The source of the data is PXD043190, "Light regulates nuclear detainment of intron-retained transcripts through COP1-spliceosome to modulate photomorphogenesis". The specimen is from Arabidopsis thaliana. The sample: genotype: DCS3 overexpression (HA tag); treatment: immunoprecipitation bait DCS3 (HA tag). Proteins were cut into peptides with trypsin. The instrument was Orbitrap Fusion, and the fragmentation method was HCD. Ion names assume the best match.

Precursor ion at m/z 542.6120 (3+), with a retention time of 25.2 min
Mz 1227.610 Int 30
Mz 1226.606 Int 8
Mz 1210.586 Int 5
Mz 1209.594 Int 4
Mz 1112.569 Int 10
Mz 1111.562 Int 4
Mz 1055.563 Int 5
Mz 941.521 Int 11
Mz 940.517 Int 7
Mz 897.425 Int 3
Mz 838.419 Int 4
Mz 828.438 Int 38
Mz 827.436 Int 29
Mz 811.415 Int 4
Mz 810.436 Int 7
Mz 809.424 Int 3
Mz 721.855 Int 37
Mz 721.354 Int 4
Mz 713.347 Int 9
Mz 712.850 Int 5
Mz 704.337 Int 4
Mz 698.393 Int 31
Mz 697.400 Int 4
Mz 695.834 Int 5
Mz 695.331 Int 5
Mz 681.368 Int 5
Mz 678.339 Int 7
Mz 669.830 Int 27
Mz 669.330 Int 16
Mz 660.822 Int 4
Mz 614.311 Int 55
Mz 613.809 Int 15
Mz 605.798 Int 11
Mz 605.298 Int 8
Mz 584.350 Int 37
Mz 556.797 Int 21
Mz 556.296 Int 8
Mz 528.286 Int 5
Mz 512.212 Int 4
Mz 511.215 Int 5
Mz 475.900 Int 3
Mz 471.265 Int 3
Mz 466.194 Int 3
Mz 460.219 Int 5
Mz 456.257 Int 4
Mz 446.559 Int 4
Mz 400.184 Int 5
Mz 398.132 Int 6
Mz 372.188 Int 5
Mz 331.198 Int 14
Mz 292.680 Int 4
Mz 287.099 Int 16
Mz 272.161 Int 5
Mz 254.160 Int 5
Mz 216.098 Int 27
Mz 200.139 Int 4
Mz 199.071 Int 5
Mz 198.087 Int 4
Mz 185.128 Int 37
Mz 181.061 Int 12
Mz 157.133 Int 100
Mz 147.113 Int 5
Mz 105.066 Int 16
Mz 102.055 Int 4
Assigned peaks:
147.11,y1 +K
331.20,y3 +PS
584.35,y5 +PR
292.68,y5++
698.39,y6 +N
827.44,y7 +E
940.52,y8 +I
1112.57,y10 +GN[Deamidated]
1226.61,y11 +N
613.81,y11++
721.35,y13++ +SQ
185.13,b2 +AL
272.16,b3 +S
681.37,y6-NH3
809.42,y7-H2O
1209.59,y11-NH3
605.30,y11-NH3++
669.33,y12-NH3++
157.13,a2
198.09,internal SQ-H2O
216.10,internal SQ
254.16,internal PR
287.10,internal NGN[Deamidated]
400.18,internal NGN[Deamidated]I
102.06,immonium E
605.80,y11-NH3++ M+1
Likeliest peptide: ALSQNGN[Deamidated]IENPRPSK
Posterior probability: 90%
Alternatives: ALSQN[Deamidated]GNIENPRPSK, probability 5%
Same sequence; the site is what is uncertain.
Elemental formula: C67H112N22O25; Precursor error: -1.7 ppm; Share of listed intensity explained: 52%; Bonds covered: 10 of 14; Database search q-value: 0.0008; Protein's organism: Arabidopsis thaliana; Order not fixed by the main ion series: A1-L2, G6-N7, P11-R12, P13-S14